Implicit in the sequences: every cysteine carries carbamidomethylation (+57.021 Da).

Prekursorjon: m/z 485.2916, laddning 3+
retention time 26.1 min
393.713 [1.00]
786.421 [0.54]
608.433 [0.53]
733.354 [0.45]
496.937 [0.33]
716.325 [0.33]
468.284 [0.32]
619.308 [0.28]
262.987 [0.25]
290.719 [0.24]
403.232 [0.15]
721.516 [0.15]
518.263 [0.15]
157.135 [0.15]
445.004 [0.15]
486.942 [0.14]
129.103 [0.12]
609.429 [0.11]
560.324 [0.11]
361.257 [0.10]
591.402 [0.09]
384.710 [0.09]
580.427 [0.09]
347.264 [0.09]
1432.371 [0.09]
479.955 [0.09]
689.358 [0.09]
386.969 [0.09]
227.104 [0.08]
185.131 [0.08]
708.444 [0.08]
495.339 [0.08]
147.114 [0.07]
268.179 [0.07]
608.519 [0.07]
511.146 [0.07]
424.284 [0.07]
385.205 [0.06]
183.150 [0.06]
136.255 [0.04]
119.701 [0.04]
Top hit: KRPLLLNTN(deam)GAQK [almost certain, 98%]
PTMs: deamidation on N9
Calculated mass: 1452.8413 Da
Precursor error: +8.0 ppm
Share of listed intensity explained: 36%
Bond coverage: 7 of 12
From protein: Heat shock factor protein 2 (HSF2, Q03933)
Residues: 197-209
Species: Homo sapiens
Precursor neutral mass: 1452.853 Da
Order taken from the database: K1-L4, G10-Q12
Peaks accounted for:
b5	608.433
y7	733.354
y7-NH3	716.325
y6	619.308
y4	403.232
b6	721.516
y5	518.263
y1-H2O	129.103
b6 2+	361.257
b5-NH3	591.402
b4	495.339
y1	147.114
b2-NH3	268.179

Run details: Biological source: Homo sapiens. The peptides result from digestion with trypsin. Fragmentation by HCD.